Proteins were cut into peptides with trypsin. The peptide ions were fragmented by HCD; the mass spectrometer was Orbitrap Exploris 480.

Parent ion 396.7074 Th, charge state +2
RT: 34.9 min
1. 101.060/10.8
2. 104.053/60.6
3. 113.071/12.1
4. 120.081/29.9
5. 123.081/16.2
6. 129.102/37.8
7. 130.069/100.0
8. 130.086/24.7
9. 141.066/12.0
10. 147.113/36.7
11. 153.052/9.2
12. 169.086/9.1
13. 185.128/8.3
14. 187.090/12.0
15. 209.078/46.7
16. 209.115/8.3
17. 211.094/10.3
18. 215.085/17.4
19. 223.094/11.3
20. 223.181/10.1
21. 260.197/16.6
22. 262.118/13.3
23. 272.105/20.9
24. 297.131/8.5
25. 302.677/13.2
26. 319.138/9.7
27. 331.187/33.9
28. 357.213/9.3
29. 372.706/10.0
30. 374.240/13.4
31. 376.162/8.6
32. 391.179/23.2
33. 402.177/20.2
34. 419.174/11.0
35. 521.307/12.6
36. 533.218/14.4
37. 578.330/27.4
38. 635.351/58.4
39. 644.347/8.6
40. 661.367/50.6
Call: (+26.02)-MGGFNLK
Match confidence: 80%
Interpreted peaks: 147.11 -> y1; 260.20 -> y2; 374.24 -> y3; 521.31 -> y4; 578.33 -> y5; 635.35 -> y6; 215.09 -> b2; 272.11 -> b3; 419.17 -> b4; 533.22 -> b5; 129.10 -> y1-H2O; 130.09 -> y1-NH3; 357.21 -> y3-NH3; 130.07 -> a1; 187.09 -> a2; 391.18 -> a4; 262.12 -> int(FN); 319.14 -> int(GFN); 376.16 -> int(GGFN); 104.05 -> imm(M); 120.08 -> imm(F)